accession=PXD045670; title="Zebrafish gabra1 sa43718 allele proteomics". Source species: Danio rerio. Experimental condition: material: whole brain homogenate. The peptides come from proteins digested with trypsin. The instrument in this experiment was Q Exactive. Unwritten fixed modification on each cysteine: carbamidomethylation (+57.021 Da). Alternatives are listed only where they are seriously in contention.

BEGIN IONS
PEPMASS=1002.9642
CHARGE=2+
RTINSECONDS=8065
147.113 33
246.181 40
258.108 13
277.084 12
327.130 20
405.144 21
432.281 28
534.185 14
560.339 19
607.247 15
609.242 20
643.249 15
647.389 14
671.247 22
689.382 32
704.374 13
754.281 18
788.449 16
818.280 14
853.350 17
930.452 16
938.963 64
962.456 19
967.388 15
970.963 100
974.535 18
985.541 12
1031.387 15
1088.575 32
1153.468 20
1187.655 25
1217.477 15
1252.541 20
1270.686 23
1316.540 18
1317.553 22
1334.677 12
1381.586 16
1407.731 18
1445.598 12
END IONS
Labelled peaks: {"y1": 147.113, "y2": 246.181, "y4": 432.281, "y5": 560.339, "y6": 689.382, "y7": 788.449, "y8": 974.535, "y9": 1088.575, "y10": 1187.655, "y11": 1334.677, "b2": 277.084, "b3": 405.144, "b4": 534.185, "b5": 671.247, "b6": 818.280, "b8": 1031.387, "b9": 1217.477, "b9^2": 609.242, "b10": 1316.540, "b11": 1445.598, "y11-CH4SO": 1270.686, "y12-CH4SO": 1407.731, "b5-CH4SO": 607.247, "b6-CH4SO": 754.281, "b7-CH4SO": 853.350, "b8-CH4SO": 967.388, "b9-CH4SO": 1153.468, "b10-CH4SO": 1252.541, "b11-CH4SO": 1381.586, "a5": 643.249, "prec-CH4SO^2": 970.963, "int. EQ": 258.108, "b10 13C": 1317.553}
Call: M[Oxidation]EQEHM[Oxidation]VNWVEQSVVK, near certain, 99%
Elemental formula: C85H133N23O29S2
Theoretical neutral mass: 2003.9081 Da
Share of listed intensity explained: 82%
Backbone bonds with an ion: 13 of 15
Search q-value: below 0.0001
Order not shown by the fragments: M1-E2, S13-V14